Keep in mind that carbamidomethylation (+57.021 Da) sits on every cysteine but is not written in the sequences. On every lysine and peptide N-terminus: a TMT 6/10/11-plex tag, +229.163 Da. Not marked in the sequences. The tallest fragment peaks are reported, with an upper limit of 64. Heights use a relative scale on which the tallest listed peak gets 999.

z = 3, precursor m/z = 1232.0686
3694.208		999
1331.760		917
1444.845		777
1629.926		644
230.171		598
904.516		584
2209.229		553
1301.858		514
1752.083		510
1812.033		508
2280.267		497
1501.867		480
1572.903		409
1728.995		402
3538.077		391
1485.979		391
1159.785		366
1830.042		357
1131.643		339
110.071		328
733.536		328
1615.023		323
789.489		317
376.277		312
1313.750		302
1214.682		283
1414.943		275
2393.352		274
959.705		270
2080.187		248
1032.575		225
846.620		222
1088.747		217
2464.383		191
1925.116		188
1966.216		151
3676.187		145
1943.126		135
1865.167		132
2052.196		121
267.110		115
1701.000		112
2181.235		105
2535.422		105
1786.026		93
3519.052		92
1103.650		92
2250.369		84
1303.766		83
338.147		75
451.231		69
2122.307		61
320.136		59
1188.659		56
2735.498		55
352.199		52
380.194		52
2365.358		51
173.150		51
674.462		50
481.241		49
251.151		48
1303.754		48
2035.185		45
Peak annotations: 376.277 y1 | 733.536 y2 | 846.620 y3 | 959.705 y4 | 1088.747 y5 | 1159.785 y6 | 1301.858 y8 | 1414.943 y9 | 1485.979 y10 | 1615.023 y11 | 1752.083 y12 | 1865.167 y13 | 1966.216 y14 | 2122.307 y16 | 2250.369 y18 | 674.462 b2 | 789.489 b3 | 904.516 b4 | 1032.575 b5 | 1131.643 b6 | 1331.760 b8 | 1444.845 b9 | 1501.867 b10 | 1572.903 b11 | 1629.926 b12 | 1728.995 b13 | 1830.042 b14 | 1943.126 b15 | 2080.187 b16 | 2209.229 b17 | 2280.267 b18 | 2393.352 b19 | 2464.383 b20 | 2535.422 b21 | 2735.498 b23 | 1214.682 b7-H2O | 1313.750 b8-H2O | 1812.033 b14-H2O | 1925.116 b15-H2O | 1188.659 b19-NH3²⁺ | 1103.650 a6 | 1303.766 a8 | 1701.000 a13 | 2052.196 a16 | 2181.235 a17 | 2365.358 a19 | 3694.208 precursor | 251.151 internal LH | 267.110 internal HE | 320.136 internal HEA-H2O | 338.147 internal HEA | 352.199 internal TLH | 380.194 internal LHE | 451.231 internal LHEA | 481.241 internal TLHE | 110.071 Imm-H | 230.171 whole tag
Peptide call: SKDDQVTVIGAGVTLHEALAAAELLKK
Est. probability: 0.99
Other possibilities: -
Calculated mass: 3693.1852 Da | Matched intensity: 95% | Bond coverage: 24 of 26 | Source protein: Transketolase (TKT, P29401) | Residues: 498-524 | Precursor neutral mass: 3693.184 Da | Residues the ladder does not order: S1-K2, T7-V8

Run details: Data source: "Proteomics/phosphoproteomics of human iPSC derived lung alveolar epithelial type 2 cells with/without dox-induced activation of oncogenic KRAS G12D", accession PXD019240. Organism(s): Homo sapiens. The sample: strain: iPSC line with NKX2-1 GFP and SFTPC tdTomato reporters; material: iPSC-derived alveolar epithelial type 2 cells; genotype: doxycycline-inducible KRAS G12D in AAVS1; extract: whole proteome; tmt mix: doxycycline vs vehicle. Peptides were produced with trypsin as the protease. For these measurements the instrument was Q Exactive HF-X. Where isotope peaks gave a fragment's charge, it was converted to its singly charged m/z.